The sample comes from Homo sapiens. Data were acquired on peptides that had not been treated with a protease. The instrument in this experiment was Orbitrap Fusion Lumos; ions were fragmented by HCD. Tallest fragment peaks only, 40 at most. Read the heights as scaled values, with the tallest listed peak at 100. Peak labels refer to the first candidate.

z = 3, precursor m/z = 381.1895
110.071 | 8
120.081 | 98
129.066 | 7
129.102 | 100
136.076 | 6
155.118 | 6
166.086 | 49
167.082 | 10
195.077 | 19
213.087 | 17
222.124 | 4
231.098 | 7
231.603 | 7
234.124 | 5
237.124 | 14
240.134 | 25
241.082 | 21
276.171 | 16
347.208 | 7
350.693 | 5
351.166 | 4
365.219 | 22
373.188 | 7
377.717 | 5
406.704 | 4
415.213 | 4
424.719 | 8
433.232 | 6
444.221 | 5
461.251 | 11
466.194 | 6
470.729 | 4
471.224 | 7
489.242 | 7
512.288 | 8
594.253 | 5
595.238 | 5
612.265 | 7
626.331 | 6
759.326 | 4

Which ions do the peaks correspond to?
166.09 = y1+ | 237.12 = y2+ | 365.22 = y3+ | 512.29 = y4+ | 626.33 = y5+ | 377.72 = y6++ | 347.21 = y3-H2O+ | 433.23 = y7-H2O++ | 241.08 = b2-H2O+ | 612.27 = b5-H2O+ | 759.33 = b6-H2O+ | 444.22 = b7-H2O++ | 231.10 = a2+ | 276.17 = FK internal | 461.25 = NFKA internal | 120.08 = imm. F

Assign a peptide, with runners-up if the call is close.
#1 EEEKNFKAF, probability 99%

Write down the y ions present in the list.
y1, y2, y3, y4, y5 and y6.

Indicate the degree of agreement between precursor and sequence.
From the calculated m/z, 381.1890, an error of +1.3 ppm follows.